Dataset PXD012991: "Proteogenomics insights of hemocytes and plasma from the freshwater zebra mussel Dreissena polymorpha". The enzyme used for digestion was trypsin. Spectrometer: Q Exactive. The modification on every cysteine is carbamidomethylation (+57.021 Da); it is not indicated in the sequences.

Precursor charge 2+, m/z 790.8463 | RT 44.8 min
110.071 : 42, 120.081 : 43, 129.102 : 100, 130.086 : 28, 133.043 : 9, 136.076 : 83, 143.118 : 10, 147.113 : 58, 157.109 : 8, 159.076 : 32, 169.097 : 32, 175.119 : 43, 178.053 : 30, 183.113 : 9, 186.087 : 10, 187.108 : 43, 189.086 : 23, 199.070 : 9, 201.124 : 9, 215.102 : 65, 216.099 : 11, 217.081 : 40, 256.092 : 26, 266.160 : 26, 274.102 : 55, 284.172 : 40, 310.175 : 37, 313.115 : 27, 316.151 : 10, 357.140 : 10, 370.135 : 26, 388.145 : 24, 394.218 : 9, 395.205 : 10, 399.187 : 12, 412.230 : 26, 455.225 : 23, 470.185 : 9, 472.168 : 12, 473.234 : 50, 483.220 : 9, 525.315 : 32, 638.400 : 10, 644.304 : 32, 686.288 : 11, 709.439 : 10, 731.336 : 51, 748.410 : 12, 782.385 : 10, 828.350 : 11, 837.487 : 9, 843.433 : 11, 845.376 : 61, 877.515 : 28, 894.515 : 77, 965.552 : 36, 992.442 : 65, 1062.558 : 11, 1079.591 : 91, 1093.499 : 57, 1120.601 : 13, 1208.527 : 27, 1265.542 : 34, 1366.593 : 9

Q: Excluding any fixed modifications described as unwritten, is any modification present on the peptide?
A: Nope.

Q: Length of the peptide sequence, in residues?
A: Residue count: 14.

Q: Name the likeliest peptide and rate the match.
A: VDTGDTFNSGNYYK
Confidence: 0.99
Alternatives: none

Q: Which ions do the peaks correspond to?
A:
120.081: Imm-F
129.102: y1-H2O+
130.086: y1-NH3+
136.076: Imm-Y
147.113: y1+
159.076: int(TG)
187.108: a2+
189.086: int(DT-CO)
199.070: int(DT-H2O)
215.102: b2+
217.081: int(DT)
256.092: int(DTG-H2O)
274.102: int(DTG)
310.175: y2+
316.151: b3+
455.225: y3-H2O+
470.185: b5-H2O+
473.234: y3+
644.304: y5+
731.336: y6+
828.350: y7-NH3+
845.376: y7+
992.442: y8+
1093.499: y9+
1208.527: y10+
1265.542: y11+
1366.593: y12+
Another precursor seems to contribute: GGTDGINAGQALLQHK, 2+, precursor 790.42. Ions: b3+ 216.099, y2+ 284.172, b5+ 388.145, y3+ 412.230, y4+ 525.315, y5+ 638.400, y6+ 709.439, y8+ 894.515, y9+ 965.552, y10+ 1079.591